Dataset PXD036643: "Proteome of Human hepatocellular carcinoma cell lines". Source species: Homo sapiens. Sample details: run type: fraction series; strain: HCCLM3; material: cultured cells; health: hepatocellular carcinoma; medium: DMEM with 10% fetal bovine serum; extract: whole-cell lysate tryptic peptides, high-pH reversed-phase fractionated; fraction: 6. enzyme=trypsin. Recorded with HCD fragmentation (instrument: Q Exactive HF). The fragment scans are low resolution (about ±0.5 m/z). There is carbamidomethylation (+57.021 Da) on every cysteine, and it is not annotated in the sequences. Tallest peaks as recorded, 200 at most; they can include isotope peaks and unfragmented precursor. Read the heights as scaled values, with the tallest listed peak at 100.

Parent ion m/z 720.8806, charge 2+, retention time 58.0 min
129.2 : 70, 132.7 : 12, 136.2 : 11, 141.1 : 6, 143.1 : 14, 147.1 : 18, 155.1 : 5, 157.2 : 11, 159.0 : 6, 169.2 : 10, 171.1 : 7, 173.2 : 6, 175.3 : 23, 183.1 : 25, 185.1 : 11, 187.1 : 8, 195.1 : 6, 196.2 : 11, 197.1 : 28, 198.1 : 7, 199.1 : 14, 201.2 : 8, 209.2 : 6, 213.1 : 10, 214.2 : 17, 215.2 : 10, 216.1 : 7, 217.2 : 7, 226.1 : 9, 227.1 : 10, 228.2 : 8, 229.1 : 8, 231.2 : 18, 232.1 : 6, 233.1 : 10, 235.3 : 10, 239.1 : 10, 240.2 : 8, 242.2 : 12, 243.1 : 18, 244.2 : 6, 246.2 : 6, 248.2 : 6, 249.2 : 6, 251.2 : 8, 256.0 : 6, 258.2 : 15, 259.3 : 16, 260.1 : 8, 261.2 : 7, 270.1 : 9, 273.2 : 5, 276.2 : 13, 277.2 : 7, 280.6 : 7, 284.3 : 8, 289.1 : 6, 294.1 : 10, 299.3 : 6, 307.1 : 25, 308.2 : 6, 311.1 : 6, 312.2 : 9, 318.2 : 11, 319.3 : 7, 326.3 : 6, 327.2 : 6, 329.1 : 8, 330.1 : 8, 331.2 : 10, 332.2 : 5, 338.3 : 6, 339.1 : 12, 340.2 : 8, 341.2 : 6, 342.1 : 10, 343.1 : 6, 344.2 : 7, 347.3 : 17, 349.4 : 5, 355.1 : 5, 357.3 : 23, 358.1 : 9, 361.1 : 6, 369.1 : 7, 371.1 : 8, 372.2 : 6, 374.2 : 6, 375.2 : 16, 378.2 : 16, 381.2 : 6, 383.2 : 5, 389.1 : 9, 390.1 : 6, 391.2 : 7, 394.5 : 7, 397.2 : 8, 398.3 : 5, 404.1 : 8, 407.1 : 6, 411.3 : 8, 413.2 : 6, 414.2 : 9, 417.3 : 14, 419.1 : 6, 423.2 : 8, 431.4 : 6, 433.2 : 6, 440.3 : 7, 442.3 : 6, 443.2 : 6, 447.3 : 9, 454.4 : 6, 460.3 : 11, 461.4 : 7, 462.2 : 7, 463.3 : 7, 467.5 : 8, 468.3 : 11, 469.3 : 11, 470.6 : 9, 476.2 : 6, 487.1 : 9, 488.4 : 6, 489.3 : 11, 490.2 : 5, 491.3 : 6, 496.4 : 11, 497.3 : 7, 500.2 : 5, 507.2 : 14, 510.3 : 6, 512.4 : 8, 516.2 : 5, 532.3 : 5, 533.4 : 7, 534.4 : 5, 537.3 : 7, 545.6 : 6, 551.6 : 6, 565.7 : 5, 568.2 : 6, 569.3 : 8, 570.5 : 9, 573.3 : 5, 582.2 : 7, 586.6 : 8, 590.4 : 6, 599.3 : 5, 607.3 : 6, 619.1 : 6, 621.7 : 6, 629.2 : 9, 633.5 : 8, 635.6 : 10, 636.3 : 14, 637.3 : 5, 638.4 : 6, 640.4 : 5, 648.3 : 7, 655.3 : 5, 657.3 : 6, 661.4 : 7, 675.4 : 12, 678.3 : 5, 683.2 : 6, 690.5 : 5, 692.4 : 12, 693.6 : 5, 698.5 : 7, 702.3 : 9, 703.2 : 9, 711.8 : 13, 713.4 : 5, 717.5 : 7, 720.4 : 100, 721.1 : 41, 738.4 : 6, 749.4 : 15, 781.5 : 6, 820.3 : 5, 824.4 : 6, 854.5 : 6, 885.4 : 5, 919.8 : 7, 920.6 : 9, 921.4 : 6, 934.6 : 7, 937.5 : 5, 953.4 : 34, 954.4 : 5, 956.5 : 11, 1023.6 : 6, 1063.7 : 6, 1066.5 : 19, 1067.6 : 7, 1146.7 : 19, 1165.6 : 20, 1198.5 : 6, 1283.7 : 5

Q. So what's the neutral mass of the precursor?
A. Computed: 1439.747 Da. Method: (m/z − 1.00728) × 2.

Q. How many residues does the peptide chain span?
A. The peptide has 12 residues.

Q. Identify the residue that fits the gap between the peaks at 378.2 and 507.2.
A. A residue mass of 129.0, that of glutamate (E), matches the observed gap of 129.0.

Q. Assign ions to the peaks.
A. 147.1 -> y1 +K, 307.1 -> y2 +C, 378.2 -> y3 +A, 507.2 -> y4 +E, 636.3 -> y5 +E, 749.4 -> y6 +I, 953.4 -> y8 +GF, 1066.5 -> y9 +I, 1165.6 -> y10 +V, 276.2 -> b2 +KF, 375.2 -> b3 +V, 488.4 -> b4 +I, 692.4 -> b6 +GF, 934.6 -> b8 +IE, 129.2 -> y1-H2O, 289.1 -> y2-H2O, 357.3 -> b3-H2O, 675.4 -> b6-NH3, 248.2 -> a2, 460.3 -> a4, 637.3 -> y5+i, 954.4 -> y8+i, 1067.6 -> y9+i

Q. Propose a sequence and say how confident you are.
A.
1) KFVIGFIEEACK - 0.99

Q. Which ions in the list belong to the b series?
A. b2, b3, b4, b6 and b8.

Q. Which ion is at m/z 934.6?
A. The identity of the m/z 934.6 peak is b8: the first 8 residues (KFVIGFIE), charge 1+.

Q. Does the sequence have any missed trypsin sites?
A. 1 missed, following K1.

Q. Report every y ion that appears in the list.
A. y1, y2, y3, y4, y5, y6, y8, y9 and y10.